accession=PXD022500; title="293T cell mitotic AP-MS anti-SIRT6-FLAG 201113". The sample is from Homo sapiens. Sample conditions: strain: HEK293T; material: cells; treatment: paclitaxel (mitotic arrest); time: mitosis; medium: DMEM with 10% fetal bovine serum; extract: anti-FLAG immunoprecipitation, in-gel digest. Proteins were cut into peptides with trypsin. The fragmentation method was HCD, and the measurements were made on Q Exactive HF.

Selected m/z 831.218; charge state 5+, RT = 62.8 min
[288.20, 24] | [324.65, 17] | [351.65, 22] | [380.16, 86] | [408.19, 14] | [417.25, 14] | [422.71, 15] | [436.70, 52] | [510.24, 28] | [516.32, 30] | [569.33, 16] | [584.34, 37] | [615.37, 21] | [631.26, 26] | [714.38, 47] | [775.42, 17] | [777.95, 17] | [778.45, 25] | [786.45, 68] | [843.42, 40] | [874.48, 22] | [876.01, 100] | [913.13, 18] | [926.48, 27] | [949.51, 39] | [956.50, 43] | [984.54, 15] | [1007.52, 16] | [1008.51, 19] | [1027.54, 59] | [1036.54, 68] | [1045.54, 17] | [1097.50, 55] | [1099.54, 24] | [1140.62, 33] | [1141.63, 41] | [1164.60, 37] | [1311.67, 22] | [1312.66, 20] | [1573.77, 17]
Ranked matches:
1. (+57.02)-HPDSHQLFIGNLPHEVDKSELKDFFQSYGNVVELR 0.20
2. HPDSH(+57.02)QLFIGNLPHEVDKSELKDFFQSYGNVVELR 0.10
3. H(+57.02)PDSHQLFIGNLPHEVDKSELKDFFQSYGNVVELR 0.10
Positional isomers that this scan does not fully resolve.
Observed mass: 4151.054 Da
Peak identities (best match):
ion	m/z
y2	288.20
b6 2+	380.16
y3	417.25
b7 2+	436.70
b8 2+	510.24
y4	516.32
b5	631.26
y7	786.45
y8	949.51
y26 3+	1007.52
y9	1036.54
y10	1164.60
y11	1311.67
y13	1573.77